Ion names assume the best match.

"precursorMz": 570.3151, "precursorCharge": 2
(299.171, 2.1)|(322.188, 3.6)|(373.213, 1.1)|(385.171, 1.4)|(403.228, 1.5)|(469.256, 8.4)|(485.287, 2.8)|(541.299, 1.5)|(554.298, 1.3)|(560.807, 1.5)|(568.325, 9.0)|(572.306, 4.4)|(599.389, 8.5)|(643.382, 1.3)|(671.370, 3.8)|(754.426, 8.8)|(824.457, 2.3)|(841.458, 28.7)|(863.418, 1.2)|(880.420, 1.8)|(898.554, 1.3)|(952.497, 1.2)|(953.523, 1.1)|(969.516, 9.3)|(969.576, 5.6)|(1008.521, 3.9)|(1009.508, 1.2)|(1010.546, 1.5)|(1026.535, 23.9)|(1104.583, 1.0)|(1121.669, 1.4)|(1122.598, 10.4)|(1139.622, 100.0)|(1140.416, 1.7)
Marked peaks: 299.171 = b3, 322.188 = y2, 469.256 = y3, 554.298 = b5-H2O, 568.325 = y4, 572.306 = b5, 643.382 = a6, 671.370 = b6, 754.426 = y5, 841.458 = y6, 952.497 = y7-NH3, 969.516 = y7, 1008.521 = y8-H2O, 1009.508 = y8-NH3, 1026.535 = y8, 1139.622 = precursor
Leading candidate: IGQSK[+58.0055]VFFR (moderate, 75%)
Neutral mass: 1138.616 Da

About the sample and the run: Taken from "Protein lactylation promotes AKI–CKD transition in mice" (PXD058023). Source organism: Mus musculus. Enzymatic digestion was performed using trypsin. The instrument in this experiment was timsTOF Pro. These are deconvoluted peaks, so an ion of higher charge, the precursor included, can appear at its 1+ m/z.